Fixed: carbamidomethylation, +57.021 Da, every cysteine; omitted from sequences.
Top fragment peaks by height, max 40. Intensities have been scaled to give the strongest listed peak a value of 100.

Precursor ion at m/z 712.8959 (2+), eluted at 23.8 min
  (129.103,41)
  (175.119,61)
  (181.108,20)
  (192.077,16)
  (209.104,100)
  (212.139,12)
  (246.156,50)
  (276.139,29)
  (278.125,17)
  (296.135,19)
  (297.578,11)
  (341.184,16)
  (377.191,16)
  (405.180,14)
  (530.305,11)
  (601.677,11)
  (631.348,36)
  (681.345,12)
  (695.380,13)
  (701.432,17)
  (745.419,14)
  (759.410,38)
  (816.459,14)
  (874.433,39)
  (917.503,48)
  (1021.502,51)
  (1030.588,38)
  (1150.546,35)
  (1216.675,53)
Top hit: AHSVLTAKEIEAR
Confidence: very strong, 99%
Molecular formula: C61H105N19O20
Backbone bonds with an ion: 8 of 12
Protein match: TonB-dependent receptor (Pden_1368, A1B1S5)
Residues: 52-64
Organism: Paracoccus denitrificans
Order not fixed by the main ion series: A1-H2, K8-E11
Annotated peaks: y1 at 175.119, y2 at 246.156, y6 at 745.419, y7 at 816.459, y8 at 917.503, y9 at 1030.588, b2 at 209.104, b3 at 296.135, b3-H2O at 278.125, b4-H2O at 377.191, a2 at 181.108

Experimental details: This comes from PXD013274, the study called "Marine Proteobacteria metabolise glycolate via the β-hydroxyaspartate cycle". Taxonomy: Paracoccus denitrificans PD1222. Experimental condition: strain: PD1222; material: cells; time: mid-exponential phase; extract: SDS lysate, tryptic peptides (SP3). The proteins were cleaved with trypsin. MS/MS acquired on Q Exactive.